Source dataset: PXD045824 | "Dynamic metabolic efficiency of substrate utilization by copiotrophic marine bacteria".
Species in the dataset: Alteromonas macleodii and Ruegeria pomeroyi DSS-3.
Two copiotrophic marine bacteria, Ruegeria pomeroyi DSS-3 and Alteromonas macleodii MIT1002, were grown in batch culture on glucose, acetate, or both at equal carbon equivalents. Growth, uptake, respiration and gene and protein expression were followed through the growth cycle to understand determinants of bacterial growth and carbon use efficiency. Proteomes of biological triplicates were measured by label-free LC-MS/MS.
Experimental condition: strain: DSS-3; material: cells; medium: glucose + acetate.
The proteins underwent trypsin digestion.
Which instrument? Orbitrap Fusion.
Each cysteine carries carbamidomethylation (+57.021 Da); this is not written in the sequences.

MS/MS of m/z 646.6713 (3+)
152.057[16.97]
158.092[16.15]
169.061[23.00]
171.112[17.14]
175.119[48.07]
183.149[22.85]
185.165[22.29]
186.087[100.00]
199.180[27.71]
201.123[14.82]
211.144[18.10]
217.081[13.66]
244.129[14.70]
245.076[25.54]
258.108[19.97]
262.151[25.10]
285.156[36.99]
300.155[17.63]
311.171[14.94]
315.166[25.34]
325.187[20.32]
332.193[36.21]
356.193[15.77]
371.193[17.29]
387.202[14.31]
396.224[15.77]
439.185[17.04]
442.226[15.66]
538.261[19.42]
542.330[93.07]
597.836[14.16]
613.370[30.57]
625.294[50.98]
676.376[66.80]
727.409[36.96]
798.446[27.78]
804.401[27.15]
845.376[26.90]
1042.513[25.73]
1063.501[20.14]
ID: ANVAADIAAVDEANAPINAK
Chance of being right: 90%
PTMs: none
Chemical formula: C82H136N24O30
Monoisotopic mass: 1936.9854 Da
Error: +3.4 ppm
Intensity explained: 60%
Backbone bonds with an ion: 9 of 19
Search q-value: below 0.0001
Protein: Cbb3-type cytochrome c oxidase subunit (ccoP-1, Q5LMP0)
Protein positions: 70-89
Residues whose order the peaks leave open: A1-N2, A5-V10, D11-E12, P16-I17, N18-K20
Fragment matches: a2 (158.09), b2-NH3 (169.06), int. VA (171.11), int. PI-CO (183.15), b2 (186.09), y2-NH3 (201.12), int. PI (211.14), int. DE-CO (217.08), int. DE (245.08), int. AAD (258.11), b3 (285.16), int. ADI (300.16), y3-NH3 (315.17), int. PIN (325.19), y3 (332.19), b4 (356.19), int. AADI (371.19), int. NAPI (396.22), y5 (542.33), y6 (613.37), y7 (727.41), y8 (798.45), y10 (1042.51)